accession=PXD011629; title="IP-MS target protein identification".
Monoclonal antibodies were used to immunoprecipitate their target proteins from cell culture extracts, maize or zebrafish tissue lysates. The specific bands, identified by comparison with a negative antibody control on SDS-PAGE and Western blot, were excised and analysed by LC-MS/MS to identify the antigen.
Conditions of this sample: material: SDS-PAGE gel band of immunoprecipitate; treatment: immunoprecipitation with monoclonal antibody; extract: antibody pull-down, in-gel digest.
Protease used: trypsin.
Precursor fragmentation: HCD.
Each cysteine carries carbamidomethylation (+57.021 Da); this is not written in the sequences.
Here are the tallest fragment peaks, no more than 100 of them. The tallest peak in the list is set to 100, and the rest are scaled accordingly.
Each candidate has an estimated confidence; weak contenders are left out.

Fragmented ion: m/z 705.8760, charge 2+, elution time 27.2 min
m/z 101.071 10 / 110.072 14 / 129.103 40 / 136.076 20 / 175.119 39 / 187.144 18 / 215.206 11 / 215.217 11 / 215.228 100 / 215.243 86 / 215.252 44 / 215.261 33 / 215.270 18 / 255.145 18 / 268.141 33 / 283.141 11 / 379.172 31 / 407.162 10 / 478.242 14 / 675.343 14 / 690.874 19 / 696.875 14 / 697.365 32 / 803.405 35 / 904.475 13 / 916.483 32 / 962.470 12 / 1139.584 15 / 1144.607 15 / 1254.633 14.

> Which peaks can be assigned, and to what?
175.119 (y(1)), 675.343 (y(6)), 803.405 (y(7)), 916.483 (y(8)), 268.141 (b(2)), 1139.584 (b(10)), 255.145 (y(2)-NH3), 379.172 (b(3)-NH3), 478.242 (b(4)-NH3), 696.875 (parent-H2O^2), 697.365 (parent-NH3^2), 101.071 (immonium Q)

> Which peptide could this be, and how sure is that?
[Gln->pyro-Glu]-QRQVLQSTQSPR (confidence 99%)

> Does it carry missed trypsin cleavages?
Yes, 1; the enzyme did not cut after R2.

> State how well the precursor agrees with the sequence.
Calculation gives m/z 705.8760, hence an error of -0.1 ppm.

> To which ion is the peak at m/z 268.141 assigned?
For m/z 268.141, the assignment is b(2): the first 2 residues (QR), charge 1+.